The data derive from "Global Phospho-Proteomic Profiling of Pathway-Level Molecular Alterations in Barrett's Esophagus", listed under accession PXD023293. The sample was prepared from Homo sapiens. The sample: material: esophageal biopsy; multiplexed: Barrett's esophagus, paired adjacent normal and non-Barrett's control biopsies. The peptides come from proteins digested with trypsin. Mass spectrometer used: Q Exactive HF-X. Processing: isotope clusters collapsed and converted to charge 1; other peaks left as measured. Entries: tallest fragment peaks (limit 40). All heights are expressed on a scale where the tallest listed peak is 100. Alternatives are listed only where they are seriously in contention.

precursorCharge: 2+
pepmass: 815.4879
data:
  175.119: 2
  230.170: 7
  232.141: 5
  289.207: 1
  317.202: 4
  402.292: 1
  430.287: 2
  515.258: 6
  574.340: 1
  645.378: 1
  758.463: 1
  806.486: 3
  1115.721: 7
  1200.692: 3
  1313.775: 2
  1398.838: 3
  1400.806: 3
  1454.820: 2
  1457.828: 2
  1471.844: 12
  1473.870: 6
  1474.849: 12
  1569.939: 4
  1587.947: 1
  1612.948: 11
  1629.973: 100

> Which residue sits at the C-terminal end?
It is arginine (R).

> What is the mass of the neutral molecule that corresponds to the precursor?
In daltons, 1628.961, from (m/z − 1.00728) × 2.

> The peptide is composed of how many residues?
12 amino acid residues.

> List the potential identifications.
(tmt)-SLGSALK(tmt)PGEGR 99%

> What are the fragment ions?
  175.12 y1
  230.17 tag ion
  232.14 y2
  289.21 a1
  317.20 b1
  402.29 a2
  430.29 b2
  515.26 y5
  574.34 b4
  645.38 b5
  758.46 b6
  806.49 p-H2O²⁺
  1115.72 b7
  1200.69 y10
  1313.78 y11
  1398.84 b10
  1629.97 p